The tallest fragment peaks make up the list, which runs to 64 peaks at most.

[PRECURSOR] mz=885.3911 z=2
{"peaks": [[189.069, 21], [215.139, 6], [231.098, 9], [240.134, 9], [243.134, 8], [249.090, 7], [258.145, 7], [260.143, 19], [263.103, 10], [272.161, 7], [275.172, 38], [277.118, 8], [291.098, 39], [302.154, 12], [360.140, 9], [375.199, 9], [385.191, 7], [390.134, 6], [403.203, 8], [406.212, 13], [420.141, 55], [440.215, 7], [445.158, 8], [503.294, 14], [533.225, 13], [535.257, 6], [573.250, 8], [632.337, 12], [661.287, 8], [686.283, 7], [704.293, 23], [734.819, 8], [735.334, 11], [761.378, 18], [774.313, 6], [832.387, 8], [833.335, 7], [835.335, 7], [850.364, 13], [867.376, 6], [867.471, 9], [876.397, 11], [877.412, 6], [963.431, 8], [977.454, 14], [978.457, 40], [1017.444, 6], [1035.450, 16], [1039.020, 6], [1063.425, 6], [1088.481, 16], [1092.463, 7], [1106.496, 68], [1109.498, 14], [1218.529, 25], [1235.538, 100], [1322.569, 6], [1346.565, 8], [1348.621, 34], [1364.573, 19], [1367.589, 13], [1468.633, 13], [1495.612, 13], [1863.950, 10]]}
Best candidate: MGLTEEMKDAEEMKQ (0.99)
Precursor mass error: -0.3 ppm; Share of listed intensity explained: 58%; Cleavages seen: 11 of 14; Protein: Ribosome biogenesis ATPase RIX7 (RIX7, Q07844); Organism: Saccharomyces cerevisiae; Neutral mass: 1768.768 Da; Order not shown by the fragments: M1-G2, K14-Q15
Marked peaks: 189.069 (b2), 215.139 (internal LT), 231.098 (internal TE), 258.145 (y2-NH3), 260.143 (internal MK), 272.161 (internal GLT), 275.172 (y2), 302.154 (b3), 360.140 (internal TEE), 385.191 (b4-H2O), 390.134 (internal EEM), 403.203 (b4), 406.212 (y3), 445.158 (internal DAEE), 535.257 (y4), 661.287 (b6), 734.819 (y12²⁺), 735.334 (y6), 774.313 (b7-H2O), 833.335 (y7-NH3), 850.364 (y7), 978.457 (y8), 1017.444 (b9-H2O), 1035.450 (b9), 1088.481 (b10-H2O), 1092.463 (y9-NH3), 1106.496 (b10), 1109.498 (y9), 1235.538 (b11), 1346.565 (b12-H2O), 1364.573 (b12), 1367.589 (y11), 1468.633 (y12), 1495.612 (b13)

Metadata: Biological source: Saccharomyces cerevisiae. Conditions of this sample: material: affinity pull-down eluate. Protease for the digest: trypsin. Tandem mass spectra were obtained on Orbitrap Fusion Lumos. The software merged each recognised isotope cluster into one peak at charge 1.